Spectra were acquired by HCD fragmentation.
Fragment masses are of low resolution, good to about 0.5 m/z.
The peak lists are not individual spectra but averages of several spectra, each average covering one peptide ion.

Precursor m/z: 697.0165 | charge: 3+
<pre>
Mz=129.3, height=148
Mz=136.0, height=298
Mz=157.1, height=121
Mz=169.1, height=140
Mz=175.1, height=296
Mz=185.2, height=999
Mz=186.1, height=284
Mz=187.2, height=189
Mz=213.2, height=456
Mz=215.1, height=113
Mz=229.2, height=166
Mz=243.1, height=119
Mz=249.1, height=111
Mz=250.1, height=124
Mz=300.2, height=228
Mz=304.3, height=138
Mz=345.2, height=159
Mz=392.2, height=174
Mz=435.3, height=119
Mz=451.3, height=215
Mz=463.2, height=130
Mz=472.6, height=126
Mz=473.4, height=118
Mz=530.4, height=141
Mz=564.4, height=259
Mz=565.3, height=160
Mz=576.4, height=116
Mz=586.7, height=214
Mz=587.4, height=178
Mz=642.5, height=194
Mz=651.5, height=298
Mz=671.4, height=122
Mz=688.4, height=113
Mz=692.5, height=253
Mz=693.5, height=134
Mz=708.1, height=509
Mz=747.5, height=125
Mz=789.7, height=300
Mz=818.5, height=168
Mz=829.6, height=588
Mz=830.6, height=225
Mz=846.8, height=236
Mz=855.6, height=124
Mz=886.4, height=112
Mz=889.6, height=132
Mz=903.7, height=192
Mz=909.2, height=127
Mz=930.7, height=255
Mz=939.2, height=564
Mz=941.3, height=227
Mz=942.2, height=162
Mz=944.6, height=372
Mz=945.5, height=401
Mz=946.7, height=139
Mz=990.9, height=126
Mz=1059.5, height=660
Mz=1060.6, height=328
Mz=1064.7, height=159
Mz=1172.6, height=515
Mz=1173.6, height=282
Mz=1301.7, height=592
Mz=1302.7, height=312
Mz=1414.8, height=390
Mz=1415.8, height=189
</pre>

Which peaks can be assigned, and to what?
175.1 -> y1, 304.3 -> y2, 451.3 -> y3, 564.4 -> y4, 692.5 -> y5, 829.6 -> y6, 944.6 -> y7, 1059.5 -> y8, 530.4 -> y8++, 1172.6 -> y9, 586.7 -> y9++, 1301.7 -> y10, 651.5 -> y10++, 1414.8 -> y11, 708.1 -> y11++, 789.7 -> y12++, 846.8 -> y13++, 903.7 -> y14++, 939.2 -> y15++, 213.2 -> b2, 157.1 -> y1-H2O, 642.5 -> y10-H2O++, 185.2 -> a2, 136.0 -> imm(Y), 693.5 -> y5 isotope, 830.6 -> y6 isotope, 1060.6 -> y8 isotope, 1173.6 -> y9 isotope, 1302.7 -> y10 isotope, 1415.8 -> y11 isotope

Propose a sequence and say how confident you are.
VLANNYLEIDDHQLFER
Conf.: very high, 99%
Close rivals: none in contention

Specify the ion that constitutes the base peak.
The ion a2 gives the peak at m/z 185.2; it corresponds to the first 2 residues (VL), charge 1+, minus CO.

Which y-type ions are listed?
y1, y2, y3, y4, y5, y6, y7, y8, y9, y10, y11, y12, y13, y14 and y15.

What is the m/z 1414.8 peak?
m/z 1414.8 is labelled y11, which refers to the last 11 residues (LEIDDHQLFER), charge 1+.

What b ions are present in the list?
b2.